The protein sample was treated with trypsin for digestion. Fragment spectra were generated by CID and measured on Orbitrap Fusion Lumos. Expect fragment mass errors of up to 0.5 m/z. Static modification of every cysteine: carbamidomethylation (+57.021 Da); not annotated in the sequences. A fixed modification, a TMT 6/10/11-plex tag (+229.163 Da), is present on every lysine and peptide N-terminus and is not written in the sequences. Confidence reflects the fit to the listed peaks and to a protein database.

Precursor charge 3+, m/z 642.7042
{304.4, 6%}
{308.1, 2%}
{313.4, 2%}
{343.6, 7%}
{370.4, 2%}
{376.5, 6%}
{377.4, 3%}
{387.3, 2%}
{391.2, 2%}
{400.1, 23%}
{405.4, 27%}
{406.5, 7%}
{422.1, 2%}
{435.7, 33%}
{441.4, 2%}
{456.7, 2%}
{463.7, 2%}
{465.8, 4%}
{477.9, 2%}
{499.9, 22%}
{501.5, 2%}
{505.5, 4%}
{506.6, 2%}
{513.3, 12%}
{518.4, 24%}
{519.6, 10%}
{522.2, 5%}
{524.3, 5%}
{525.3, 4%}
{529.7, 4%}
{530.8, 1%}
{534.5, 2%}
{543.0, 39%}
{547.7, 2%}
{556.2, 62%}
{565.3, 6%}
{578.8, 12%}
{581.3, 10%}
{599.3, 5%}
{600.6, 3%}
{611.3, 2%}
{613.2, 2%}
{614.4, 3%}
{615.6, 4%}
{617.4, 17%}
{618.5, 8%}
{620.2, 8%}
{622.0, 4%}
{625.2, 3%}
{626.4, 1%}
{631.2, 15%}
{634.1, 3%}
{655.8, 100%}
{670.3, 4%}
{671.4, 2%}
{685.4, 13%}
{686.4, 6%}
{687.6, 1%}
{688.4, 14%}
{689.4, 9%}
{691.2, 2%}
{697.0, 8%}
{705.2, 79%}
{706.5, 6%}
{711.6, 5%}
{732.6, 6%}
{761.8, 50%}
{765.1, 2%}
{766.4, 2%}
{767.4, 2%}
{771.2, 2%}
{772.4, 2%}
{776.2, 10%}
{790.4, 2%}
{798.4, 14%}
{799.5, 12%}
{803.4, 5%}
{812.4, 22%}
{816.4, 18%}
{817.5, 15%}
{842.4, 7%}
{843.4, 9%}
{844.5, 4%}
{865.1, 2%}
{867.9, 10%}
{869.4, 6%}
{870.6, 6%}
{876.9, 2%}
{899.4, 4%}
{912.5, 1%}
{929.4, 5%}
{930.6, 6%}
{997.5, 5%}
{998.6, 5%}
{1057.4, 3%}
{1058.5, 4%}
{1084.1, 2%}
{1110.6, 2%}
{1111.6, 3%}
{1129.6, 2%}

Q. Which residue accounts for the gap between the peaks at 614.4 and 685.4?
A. Taking the difference yields 71.0, in agreement with alanine (A), residue mass 71.0.

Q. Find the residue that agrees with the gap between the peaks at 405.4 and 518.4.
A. Here the gap is 113.0, a match for leucine or isoleucine (L/I) with its residue mass of 113.1.

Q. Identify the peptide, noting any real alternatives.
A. QGQAALAQLQAVLTER - high, 99%

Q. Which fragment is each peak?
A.
m/z 405.4: y3+
m/z 406.5: y3+ iso1
m/z 518.4: y4+
m/z 519.6: y4+ iso1
m/z 543.0: b3+
m/z 556.2: b9++
m/z 614.4: b4+
m/z 617.4: y5+
m/z 618.5: y5+ iso1
m/z 620.2: b10++
m/z 655.8: b11++
m/z 685.4: b5+
m/z 686.4: b5+ iso1
m/z 688.4: y6+
m/z 705.2: b12++
m/z 761.8: b13++
m/z 798.4: b6+ or y7-H2O+
m/z 812.4: b14++
m/z 816.4: y7+
m/z 869.4: b7+
m/z 929.4: y8+
m/z 997.5: b8+